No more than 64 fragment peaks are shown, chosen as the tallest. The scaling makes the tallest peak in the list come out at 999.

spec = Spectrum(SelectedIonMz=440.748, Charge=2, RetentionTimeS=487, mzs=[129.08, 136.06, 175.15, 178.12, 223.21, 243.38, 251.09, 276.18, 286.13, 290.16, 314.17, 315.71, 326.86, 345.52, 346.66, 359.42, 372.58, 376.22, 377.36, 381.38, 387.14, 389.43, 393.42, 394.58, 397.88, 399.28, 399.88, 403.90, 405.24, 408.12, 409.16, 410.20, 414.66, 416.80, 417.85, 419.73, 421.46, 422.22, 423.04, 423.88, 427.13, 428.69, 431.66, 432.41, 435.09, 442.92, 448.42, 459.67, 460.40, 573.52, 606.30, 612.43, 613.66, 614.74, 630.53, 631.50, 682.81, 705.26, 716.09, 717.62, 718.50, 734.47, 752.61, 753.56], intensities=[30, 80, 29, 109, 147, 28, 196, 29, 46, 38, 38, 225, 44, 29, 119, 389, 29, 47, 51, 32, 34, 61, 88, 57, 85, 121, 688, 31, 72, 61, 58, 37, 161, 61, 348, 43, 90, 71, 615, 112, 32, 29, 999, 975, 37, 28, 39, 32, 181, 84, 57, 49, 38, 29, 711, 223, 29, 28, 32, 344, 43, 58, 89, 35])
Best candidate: YSGLANKK (very high)
Mods: none | Monoisotopic mass: 879.4814 Da | Intensity explained: 45% | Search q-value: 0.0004 | Precursor neutral mass: 879.481 Da
Peak labels:
m/z 389.43: y3+
m/z 460.40: y4+
m/z 573.52: y5+
m/z 630.53: y6+
m/z 315.71: y6++
m/z 717.62: y7+
m/z 359.42: y7++
m/z 251.09: b2+
m/z 421.46: b4+
m/z 606.30: b6+
m/z 734.47: b7+
m/z 290.16: b3-H2O+
m/z 223.21: a2+
m/z 393.42: a4+
m/z 431.66: precursor-H2O++
m/z 631.50: y6+ iso1
m/z 718.50: y7+ iso1

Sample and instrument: Sample conditions: organism: Glycine max. Proteolytic enzyme: trypsin. Instrument | LTQ Orbitrap. Fragment tolerance: 0.5 m/z.